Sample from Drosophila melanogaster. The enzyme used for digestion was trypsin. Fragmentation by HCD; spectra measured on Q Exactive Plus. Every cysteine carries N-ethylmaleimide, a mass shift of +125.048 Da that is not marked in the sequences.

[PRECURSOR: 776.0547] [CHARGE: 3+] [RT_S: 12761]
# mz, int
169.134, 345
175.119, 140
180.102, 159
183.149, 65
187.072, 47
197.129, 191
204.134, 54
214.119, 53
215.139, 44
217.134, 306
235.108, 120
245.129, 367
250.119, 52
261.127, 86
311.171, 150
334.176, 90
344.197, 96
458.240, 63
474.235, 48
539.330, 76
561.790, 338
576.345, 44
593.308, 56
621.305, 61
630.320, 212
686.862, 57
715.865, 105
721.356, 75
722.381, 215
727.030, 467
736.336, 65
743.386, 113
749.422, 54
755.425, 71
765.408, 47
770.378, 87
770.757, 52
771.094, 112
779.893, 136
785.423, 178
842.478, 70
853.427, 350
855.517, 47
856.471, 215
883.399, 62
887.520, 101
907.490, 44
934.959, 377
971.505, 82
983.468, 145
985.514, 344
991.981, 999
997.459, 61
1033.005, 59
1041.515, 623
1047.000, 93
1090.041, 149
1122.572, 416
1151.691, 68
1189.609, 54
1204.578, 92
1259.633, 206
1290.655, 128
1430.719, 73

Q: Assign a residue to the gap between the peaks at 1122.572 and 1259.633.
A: They sit 137.061 apart, and that matches histidine (H) (residue mass 137.059).

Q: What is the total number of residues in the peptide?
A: Residue count: 18.

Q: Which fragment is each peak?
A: 175.12 is y1 +R; 743.39 is y5; 856.47 is y6 +I; 985.51 is y7 +E; 1122.57 is y8 +H; 561.79 is y8++; 1259.63 is y9 +H; 630.32 is y9++; 686.86 is y10++ +L; 722.38 is y11++ +A; 779.89 is y12++ +D; 853.43 is y13++ +F; 934.96 is y14++ +Y; 991.98 is y15++ +N; 1041.52 is y16++ +V; 1090.04 is y17++ +P; 727.03 is y17+++; 245.13 is b2 +FP; 344.20 is b3 +V; 458.24 is b4 +N; 621.31 is b5 +Y; 883.40 is b7 +FD; 1204.58 is b10 +ALH; 983.47 is y15-NH3++; 1033.01 is y16-NH3++; 217.13 is a2; 593.31 is a5; 770.38 is p-NH3+++; 169.13 is int. PV-CO; 187.07 is int. DA; 197.13 is int. PV; 214.12 is int. VN; 311.17 is int. PVN; 474.24 is int. PVNY

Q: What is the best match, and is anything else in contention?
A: FPVNYFDALHHEINCLLR, probability 0.99